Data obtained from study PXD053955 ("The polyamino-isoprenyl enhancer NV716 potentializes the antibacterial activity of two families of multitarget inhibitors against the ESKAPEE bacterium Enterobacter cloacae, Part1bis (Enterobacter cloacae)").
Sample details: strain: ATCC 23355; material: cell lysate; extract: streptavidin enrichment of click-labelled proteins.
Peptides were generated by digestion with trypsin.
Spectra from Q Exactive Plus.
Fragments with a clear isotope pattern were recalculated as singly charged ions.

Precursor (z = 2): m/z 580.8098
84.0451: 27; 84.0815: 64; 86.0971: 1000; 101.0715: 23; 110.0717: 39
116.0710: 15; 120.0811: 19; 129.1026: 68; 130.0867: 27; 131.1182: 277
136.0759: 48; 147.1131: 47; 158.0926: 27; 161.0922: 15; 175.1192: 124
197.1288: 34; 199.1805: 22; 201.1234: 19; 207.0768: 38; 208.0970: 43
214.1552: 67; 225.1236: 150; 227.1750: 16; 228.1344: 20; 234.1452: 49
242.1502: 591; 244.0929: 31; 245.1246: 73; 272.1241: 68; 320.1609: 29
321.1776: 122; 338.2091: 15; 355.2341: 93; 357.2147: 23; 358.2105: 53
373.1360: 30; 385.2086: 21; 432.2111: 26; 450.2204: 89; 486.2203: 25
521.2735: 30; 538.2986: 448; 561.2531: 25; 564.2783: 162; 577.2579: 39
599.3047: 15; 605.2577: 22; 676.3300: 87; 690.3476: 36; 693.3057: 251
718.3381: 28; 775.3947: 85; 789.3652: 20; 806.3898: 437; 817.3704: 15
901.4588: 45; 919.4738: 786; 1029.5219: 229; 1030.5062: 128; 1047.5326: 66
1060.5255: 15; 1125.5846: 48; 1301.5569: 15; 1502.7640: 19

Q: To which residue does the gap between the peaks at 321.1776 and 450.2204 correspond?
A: The gap amounts to 129.0428; the matching residue is glutamate (E) at residue mass 129.0426.

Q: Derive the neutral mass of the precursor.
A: 1159.605 Da, from (m/z − 1.00728) × 2.

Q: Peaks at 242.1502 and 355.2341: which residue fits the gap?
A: The gap equals 113.0839 and corresponds to leucine or isoleucine (L/I), which has a residue mass of 113.0841.

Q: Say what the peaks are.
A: L/I immonium 86.0971, y8 919.4738, b2 242.1502, y7 806.3898, y6 693.3057, y9-18 1029.5219, b2-17 225.1236, y9-17 1030.5062, y3 321.1776, b3 355.2341, y4 450.2204, y1-18 129.1026, a2 214.1552, y9 1047.5326, K-17 immonium 84.0815, y2 234.1452, y1 147.1131, y8-18 901.4588, int. NE 244.0929, int. NEE 373.1360, E-18 immonium 84.0451, y1-17 130.0867, y4-18 432.2111, y5-18 561.2531, int. LNEE 486.2203, Q immonium 101.0715, int. IL-28 199.1805, y7-17 789.3652, int. LN 228.1344, int. IL 227.1750, b3-17 338.2091

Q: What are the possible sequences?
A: IQILNEESSK
Estimated confidence: confident, 99%
Also possible: -